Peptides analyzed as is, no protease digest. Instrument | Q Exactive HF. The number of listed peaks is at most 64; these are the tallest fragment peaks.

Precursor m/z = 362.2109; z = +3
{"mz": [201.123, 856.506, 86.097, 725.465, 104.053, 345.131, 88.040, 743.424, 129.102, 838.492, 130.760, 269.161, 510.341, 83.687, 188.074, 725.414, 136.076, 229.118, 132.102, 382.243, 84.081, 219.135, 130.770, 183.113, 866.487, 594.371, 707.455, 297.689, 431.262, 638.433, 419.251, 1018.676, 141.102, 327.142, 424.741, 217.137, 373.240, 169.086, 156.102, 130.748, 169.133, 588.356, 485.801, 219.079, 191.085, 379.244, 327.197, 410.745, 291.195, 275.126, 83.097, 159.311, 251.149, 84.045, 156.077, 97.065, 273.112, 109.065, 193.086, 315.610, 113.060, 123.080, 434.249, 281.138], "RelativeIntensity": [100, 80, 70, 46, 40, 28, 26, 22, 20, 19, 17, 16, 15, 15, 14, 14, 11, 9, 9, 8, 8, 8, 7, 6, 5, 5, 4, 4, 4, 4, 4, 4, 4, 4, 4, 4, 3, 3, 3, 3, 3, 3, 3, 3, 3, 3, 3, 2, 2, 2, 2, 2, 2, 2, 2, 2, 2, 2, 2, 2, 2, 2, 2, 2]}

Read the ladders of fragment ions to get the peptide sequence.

The precursor ion (m/z 362.2109, charge 3+) has a neutral mass of 1083.611 Da.

y fragments, read from the C-terminus, starting with one water and one proton (19.018):
y1 132.102: +113.084 = L/I
y2 269.161: +137.059 = H
y3 382.243: +113.082 = L/I
y4 510.341: +128.098 = K
y5 638.433: +128.092 = K
y6 725.465: +87.032 = S
y7 856.506: +131.041 = M
From the last y ion to the whole peptide (MH+): 228.11 = a gap consistent with D + L/I, or E + V, or M + P

From these steps alone: {228.11}MSKKLHL. L = Leu or Ile.

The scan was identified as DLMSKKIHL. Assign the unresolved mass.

The gap of 228.11 is DL, calculated 228.111.
Peptide mass: 1083.611 Da (calculated).

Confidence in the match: 0.99
Marked peaks:
imm K-NH3 84.081
imm L/I 86.097
a1 88.040
imm M 104.053
y1 132.102
int MS-CO 191.085
a2 201.123
int MS 219.079
b2 229.118
y2-H2O 251.149
y2 269.161
int KIH 379.244
y3 382.243
y4 510.341
y5 638.433
y6-H2O 707.455
y6 725.465
y7-H2O 838.492
y7 856.506